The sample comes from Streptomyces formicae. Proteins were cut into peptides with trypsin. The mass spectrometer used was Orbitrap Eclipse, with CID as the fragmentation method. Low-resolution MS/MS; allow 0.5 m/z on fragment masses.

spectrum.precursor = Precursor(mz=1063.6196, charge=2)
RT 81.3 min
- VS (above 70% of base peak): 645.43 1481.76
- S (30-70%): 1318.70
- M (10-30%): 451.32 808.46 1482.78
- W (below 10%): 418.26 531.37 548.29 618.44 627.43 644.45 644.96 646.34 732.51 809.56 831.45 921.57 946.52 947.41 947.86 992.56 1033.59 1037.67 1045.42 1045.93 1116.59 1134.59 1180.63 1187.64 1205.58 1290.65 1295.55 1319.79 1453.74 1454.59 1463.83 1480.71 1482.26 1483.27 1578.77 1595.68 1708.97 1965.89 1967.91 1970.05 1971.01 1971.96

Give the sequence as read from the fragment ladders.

Neutral mass 2125.225 Da (precursor m/z 1063.6196, 2+).

y-ion series, C-terminus onward, starting at 19.018 (water plus a proton):
y1 451.32: +432.30 = K(+304.21)
y2 548.29: +96.97 = P
y3 645.43: +97.14 = P
y4 808.46: +163.03 = Y
y5 921.57: +113.11 = L/I
y6 992.56: +70.99 = A
y8 1180.63: +188.07 = possibly G + M, or S + T
Gap from the last y ion to MH+: 945.60 = residues left unassigned

Beginning at a proton (1.007), read the b ions from the N-terminus:
b1 418.26: +417.25 = L/I with the terminal +304.21
b2 531.37: +113.11 = L/I
b(n) 831.45: +300.08 = possibly H + Y, or N + W
b(n) 946.52: +115.07 = D
b(n) 1033.59: +87.07 = S
b(n) 1134.59: +101.00 = T
b(n) 1205.58: +70.99 = A
b(n) 1318.70: +113.12 = L/I
b(n) 1481.76: +163.06 = Y
Difference between MH+ less water and the last b ion: 626.46 = residues left unassigned

So far the sequence reads (tmtpro)-LL[300.08]DSTALYPPK(tmtpro), with masses in place of the unread parts. Any L could be I.

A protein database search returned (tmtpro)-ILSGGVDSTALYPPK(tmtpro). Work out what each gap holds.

Gap 300.08 -> SGGV (300.143)
The peptide's calculated mass is 2125.228 Da.

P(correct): 99%
Matched peaks: b12+ = 1481.76 | y3+ = 645.43 | b11+ = 1318.70 | y1+ = 451.32 | y4+ = 808.46 | y3+ iso1 = 646.34 | b10+ = 1205.58 | y2+ = 548.29 | b7+ = 946.52 | b11+ iso1 = 1319.79 | y8+ = 1180.63 | a12+ = 1453.74 | b9+ = 1134.59 | b1+ = 418.26 | b6+ = 831.45 | y5+ = 921.57 | y3-H2O+ = 627.43 | y4+ iso1 = 809.56 | b8+ = 1033.59 | y6+ = 992.56 | b9-H2O+ = 1116.59 | b2+ = 531.37 | b7+ iso1 = 947.41 | b10-H2O+ = 1187.64